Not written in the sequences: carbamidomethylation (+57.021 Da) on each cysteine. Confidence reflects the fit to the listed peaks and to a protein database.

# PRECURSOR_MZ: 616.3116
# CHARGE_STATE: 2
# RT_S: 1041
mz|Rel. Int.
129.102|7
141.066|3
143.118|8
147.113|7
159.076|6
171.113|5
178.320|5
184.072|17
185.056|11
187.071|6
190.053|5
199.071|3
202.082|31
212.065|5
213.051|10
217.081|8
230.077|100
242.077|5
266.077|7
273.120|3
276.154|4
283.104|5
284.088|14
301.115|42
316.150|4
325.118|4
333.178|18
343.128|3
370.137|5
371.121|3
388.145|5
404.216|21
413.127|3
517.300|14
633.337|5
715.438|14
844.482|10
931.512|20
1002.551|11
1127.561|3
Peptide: NDASEVVLAGEK
Match probability: 0.99
Calculated monoisotopic mass: 1230.6092 Da
Explained intensity: 83%
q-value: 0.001
Neutral mass: 1230.609 Da
Order not shown by the fragments: N1-D2
Peak identities:
147.113 y(1)+ +K
276.154 y(2)+ +E
333.178 y(3)+ +G
404.216 y(4)+ +A
517.300 y(5)+ +L
715.438 y(7)+ +VV
844.482 y(8)+ +E
931.512 y(9)+ +S
1002.551 y(10)+ +A
230.077 b(2)+ +ND
301.115 b(3)+ +A
388.145 b(4)+ +S
129.102 y(1)-H2O+
316.150 y(3)-NH3+
212.065 b(2)-H2O+
213.051 b(2)-NH3+
283.104 b(3)-H2O+
284.088 b(3)-NH3+
370.137 b(4)-H2O+
371.121 b(4)-NH3+
202.082 a(2)+
273.120 a(3)+
141.066 internal-AS-H2O
159.076 internal-AS
187.071 internal-DA
199.071 internal-SE-H2O
217.081 internal-SE

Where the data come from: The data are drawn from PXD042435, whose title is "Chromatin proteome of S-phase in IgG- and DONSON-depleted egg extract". The sample was taken from Xenopus laevis. The sample: material: egg extract replicating chromatin; fraction: band 07. Cleaved with trypsin. Spectrometer: Orbitrap Fusion Lumos.